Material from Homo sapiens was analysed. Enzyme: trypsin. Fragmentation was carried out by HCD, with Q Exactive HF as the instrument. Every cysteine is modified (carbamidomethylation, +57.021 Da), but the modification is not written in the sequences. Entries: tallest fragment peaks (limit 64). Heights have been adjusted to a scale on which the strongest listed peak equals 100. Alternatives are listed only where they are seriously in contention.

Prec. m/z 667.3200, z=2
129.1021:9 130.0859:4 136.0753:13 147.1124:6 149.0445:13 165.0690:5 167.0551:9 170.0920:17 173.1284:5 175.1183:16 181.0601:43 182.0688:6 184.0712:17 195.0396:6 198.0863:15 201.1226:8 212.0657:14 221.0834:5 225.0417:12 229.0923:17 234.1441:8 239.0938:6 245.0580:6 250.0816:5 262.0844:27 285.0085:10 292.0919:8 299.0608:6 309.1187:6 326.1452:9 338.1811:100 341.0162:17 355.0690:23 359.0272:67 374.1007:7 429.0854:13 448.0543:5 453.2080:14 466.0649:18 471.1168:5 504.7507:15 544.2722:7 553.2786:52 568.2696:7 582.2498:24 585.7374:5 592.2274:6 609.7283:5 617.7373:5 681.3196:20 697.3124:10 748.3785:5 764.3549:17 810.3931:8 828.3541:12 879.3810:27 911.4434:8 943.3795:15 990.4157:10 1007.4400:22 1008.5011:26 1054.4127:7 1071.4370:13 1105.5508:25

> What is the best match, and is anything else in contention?
NNPPTLEGNYSK (99%)

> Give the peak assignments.
147.1124 y1
234.1441 y2
568.2696 y5
697.3124 y6
810.3931 y7
911.4434 y8
1008.5011 y9
504.7507 y9^2
1105.5508 y10
553.2786 y10^2
229.0923 b2
326.1452 b3
129.1021 y1-18
130.0859 y1-17
544.2722 y10-18^2
212.0657 b2-17
309.1187 b3-17
136.0753 Y immonium

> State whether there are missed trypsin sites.
Zero.